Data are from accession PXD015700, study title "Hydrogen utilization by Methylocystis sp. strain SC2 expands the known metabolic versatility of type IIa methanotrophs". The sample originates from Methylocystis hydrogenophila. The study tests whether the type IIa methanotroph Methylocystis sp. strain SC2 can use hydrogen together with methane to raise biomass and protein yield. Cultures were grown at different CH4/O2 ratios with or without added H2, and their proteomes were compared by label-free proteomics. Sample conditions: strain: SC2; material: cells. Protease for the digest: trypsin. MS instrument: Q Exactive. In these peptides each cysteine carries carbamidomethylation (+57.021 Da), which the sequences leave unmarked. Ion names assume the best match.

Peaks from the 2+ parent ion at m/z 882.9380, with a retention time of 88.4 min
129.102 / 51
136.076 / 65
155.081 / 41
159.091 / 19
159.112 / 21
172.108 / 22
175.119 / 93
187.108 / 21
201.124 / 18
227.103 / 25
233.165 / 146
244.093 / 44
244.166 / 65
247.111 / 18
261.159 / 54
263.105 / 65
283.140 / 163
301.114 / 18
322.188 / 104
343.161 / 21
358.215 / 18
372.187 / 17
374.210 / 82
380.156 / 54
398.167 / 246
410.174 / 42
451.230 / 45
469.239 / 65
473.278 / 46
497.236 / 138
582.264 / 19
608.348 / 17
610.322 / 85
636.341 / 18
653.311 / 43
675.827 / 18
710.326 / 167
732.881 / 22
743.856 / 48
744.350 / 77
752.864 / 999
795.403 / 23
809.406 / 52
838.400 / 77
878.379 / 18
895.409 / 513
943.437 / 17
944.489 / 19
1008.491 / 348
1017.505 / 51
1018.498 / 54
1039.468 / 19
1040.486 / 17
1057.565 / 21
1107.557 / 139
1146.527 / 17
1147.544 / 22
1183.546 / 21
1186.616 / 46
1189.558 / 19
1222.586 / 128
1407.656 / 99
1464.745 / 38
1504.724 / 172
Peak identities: y1 +R (175.119) | y2 +F (322.188) | y3 +E (451.230) | y4 +M (582.264) | y5 +A (653.311) | y6 +G (710.326) | y8 +GQ (895.409) | y9 +L (1008.491) | y10 +V (1107.557) | y11 +D (1222.586) | y12++ +Q (675.827) | y13 +G (1407.656) | y14 +P (1504.724) | y14++ (752.864) | y15++ +L (809.406) | b2 +FL (261.159) | b3 +P (358.215) | y8-NH3 (878.379) | y14-H2O++ (743.856) | y14-NH3++ (744.350) | a2 (233.165) | int PG (155.081) | int QD (244.093) | int PGQ (283.140) | int GQD (301.114) | int QDV (343.161) | int PGQD (398.167) | int PGQDV (497.236) | int PGQDVL (610.322)
Best match: FLPGQDVLGQGAMEFR
Probability correct: 0.99
Next best: none
Monoisotopic mass: 1763.8665 Da
Error: -2.9 ppm
Residues the ladder does not order: G9-Q10